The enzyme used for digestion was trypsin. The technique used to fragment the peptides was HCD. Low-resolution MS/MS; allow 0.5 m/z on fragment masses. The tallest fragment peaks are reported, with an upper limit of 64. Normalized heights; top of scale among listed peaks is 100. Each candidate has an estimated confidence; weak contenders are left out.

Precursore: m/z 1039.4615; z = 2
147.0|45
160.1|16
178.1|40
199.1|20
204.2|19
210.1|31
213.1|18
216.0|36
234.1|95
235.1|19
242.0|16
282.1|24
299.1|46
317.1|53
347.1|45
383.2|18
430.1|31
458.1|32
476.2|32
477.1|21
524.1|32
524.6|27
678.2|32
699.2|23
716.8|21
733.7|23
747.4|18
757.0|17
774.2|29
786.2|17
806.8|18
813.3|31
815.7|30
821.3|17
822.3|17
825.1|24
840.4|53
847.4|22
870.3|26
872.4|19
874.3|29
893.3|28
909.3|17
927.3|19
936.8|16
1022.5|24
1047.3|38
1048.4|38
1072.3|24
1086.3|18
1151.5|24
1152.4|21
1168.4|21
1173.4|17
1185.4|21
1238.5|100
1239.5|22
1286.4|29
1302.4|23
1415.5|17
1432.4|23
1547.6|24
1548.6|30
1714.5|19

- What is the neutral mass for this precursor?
  Multiplying (m/z − 1.00728) by 2 gives a neutral mass of 2076.908 Da.

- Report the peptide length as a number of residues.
  Its length is 18 residues.

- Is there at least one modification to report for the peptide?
  Yes, it bears carbamidomethylation on H7.

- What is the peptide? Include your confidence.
  TSQLTDH(cam)SEETNSDELSK, probability 90%

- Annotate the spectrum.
  147.0 [y1], 216.0 [y2-H2O], 234.1 [y2], 299.1 [b3-H2O], 317.1 [b3], 347.1 [y3], 430.1 [b4], 458.1 [y4-H2O], 476.2 [y4], 678.2 [y6], 716.8 [y12++], 774.2 [y13++ or y7-H2O], 822.3 [b7-H2O], 840.4 [b7], 872.4 [y15-H2O++], 893.3 [y8], 909.3 [b8-H2O], 927.3 [b8], 1022.5 [y9], 1151.5 [y10], 1152.4 [y10 M+1], 1168.4 [b10-NH3], 1185.4 [b10], 1238.5 [y11], 1239.5 [y11 M+1], 1286.4 [b11], 1415.5 [y12-NH3], 1432.4 [y12], 1547.6 [y13], 1714.5 [b15-NH3]

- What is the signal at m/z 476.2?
  At m/z 476.2: y4, corresponding to the last 4 residues (ELSK), charge 1+.

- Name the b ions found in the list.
  b3, b4, b7, b8, b10 and b11.

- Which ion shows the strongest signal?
  m/z 1238.5 is due to y11, that is, the last 11 residues (SEETNSDELSK), charge 1+.